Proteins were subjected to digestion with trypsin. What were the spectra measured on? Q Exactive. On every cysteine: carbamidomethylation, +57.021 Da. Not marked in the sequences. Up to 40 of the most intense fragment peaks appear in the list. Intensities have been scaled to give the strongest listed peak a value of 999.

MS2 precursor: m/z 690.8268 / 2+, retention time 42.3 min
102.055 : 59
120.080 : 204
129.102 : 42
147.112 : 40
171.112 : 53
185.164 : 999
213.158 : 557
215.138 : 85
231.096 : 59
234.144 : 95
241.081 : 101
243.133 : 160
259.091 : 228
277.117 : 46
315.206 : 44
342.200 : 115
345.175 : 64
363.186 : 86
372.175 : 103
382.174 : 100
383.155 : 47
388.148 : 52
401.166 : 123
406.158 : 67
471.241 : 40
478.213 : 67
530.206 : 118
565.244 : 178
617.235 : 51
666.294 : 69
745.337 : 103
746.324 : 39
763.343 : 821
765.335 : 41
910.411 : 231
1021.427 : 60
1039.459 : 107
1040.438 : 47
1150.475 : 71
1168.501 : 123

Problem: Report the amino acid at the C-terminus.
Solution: Lysine, symbol K.

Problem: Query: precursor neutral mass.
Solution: 1379.639 Da, found by subtracting 1.00728 from the m/z and multiplying the difference by 2.

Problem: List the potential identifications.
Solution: VLEEFPTSDESK
ID confidence: 0.99

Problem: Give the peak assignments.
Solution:
m/z 185.164: a2
m/z 763.343: y7
m/z 213.158: b2
m/z 910.411: y8
m/z 259.091: int. EE
m/z 120.080: imm. F
m/z 565.244: y5
m/z 243.133: int. LE
m/z 401.166: int. PTSD
m/z 1168.501: y10
m/z 530.206: int. PTSDE
m/z 342.200: b3
m/z 1039.459: y9
m/z 372.175: int. LEE
m/z 745.337: y7-H2O
m/z 241.081: int. EE-H2O
m/z 382.174: y7 2+
m/z 234.144: y2
m/z 363.186: y3
m/z 215.138: int. LE-CO
m/z 1150.475: y10-H2O
m/z 666.294: y6
m/z 406.158: int. EEF
m/z 478.213: y4
m/z 345.175: y3-H2O
m/z 102.055: imm. E
m/z 231.096: int. EE-CO
m/z 388.148: int. EEF-H2O
m/z 617.235: int. PTSDES
m/z 277.117: int. EF
m/z 129.102: y1-H2O
m/z 147.112: y1
m/z 471.241: b4
m/z 746.324: y7-NH3